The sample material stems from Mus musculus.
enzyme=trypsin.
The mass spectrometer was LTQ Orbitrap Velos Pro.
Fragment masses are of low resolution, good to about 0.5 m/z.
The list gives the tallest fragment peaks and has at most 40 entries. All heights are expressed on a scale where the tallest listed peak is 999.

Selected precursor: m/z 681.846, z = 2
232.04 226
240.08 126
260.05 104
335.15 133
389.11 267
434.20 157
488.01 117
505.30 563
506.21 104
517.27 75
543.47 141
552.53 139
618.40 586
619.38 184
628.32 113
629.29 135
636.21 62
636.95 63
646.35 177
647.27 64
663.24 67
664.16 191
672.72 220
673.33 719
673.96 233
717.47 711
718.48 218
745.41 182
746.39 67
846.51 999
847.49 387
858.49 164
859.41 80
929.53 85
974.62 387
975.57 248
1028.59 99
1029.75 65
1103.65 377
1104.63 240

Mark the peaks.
[(335.15, "y(2) +C[Carbamidomethyl]R"), (434.20, "y(3) +V"), (505.30, "y(4) +A"), (618.40, "y(5) +I"), (717.47, "y(6) +V"), (846.51, "y(7) +E"), (974.62, "y(8) +K"), (488.01, "y(8)++"), (1103.65, "y(9) +E"), (552.53, "y(9)++"), (260.05, "b(2) +C[Carbamidomethyl]V"), (389.11, "b(3) +E"), (517.27, "b(4) +K"), (646.35, "b(5) +E"), (745.41, "b(6) +V"), (858.49, "b(7) +I"), (929.53, "b(8) +A"), (1028.59, "b(9) +V"), (543.47, "y(9)-H2O++"), (628.32, "b(5)-H2O"), (629.29, "b(5)-NH3"), (232.04, "a(2)"), (673.33, "parent-H2O++"), (506.21, "y(4) isotope"), (619.38, "y(5) isotope"), (647.27, "b(5) isotope"), (718.48, "y(6) isotope"), (746.39, "b(6) isotope"), (847.49, "y(7) isotope"), (859.41, "b(7) isotope"), (975.57, "y(8) isotope"), (1029.75, "b(9) isotope"), (1104.63, "y(9) isotope")]

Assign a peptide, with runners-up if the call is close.
C[Carbamidomethyl]VEKEVIAVC[Carbamidomethyl]R
Confidence in the match: confident, 99%

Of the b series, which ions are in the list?
b2, b3, b4, b5, b6, b7, b8 and b9.

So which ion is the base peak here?
That's y(7) at m/z 846.51, in other words the last 7 residues (EVIAVCR), charge 1+.

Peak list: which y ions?
y2, y3, y4, y5, y6, y7, y8 and y9.

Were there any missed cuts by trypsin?
Missed after K4; count 1.